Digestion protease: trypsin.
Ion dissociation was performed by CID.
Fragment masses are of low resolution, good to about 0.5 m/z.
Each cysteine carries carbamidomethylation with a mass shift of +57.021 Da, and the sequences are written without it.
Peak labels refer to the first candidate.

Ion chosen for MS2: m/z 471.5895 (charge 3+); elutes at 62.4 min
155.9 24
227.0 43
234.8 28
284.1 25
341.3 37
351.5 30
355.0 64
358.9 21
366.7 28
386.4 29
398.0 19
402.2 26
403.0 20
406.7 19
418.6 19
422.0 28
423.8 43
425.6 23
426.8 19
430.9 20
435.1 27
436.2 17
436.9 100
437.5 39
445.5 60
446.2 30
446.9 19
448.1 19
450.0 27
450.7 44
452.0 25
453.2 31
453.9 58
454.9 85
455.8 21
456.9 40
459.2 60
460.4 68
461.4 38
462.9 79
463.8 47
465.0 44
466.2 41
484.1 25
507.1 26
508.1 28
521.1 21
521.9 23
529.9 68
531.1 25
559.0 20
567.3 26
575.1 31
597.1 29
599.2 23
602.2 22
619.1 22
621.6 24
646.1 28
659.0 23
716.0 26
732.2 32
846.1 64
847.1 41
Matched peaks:
155.9: y1 +H
227.0: y2 +A
355.0: y3 +Q
567.3: y5 +VL
284.1: y5²⁺
341.3: y6²⁺ +N
398.0: y7²⁺ +L
484.1: y9²⁺ +TA
619.1: b6
732.2: b7 +L
366.7: b7²⁺
846.1: b8 +N
423.8: b8²⁺
529.9: b10²⁺ +VL
847.1: b8 isotope
Plausible peptides:
- SPYVTALNVLQAH: confident
Monoisotopic mass: 1411.7460 Da; Precursor error: +0.5 ppm; Share of listed intensity explained: 25%; Neutral mass: 1411.747 Da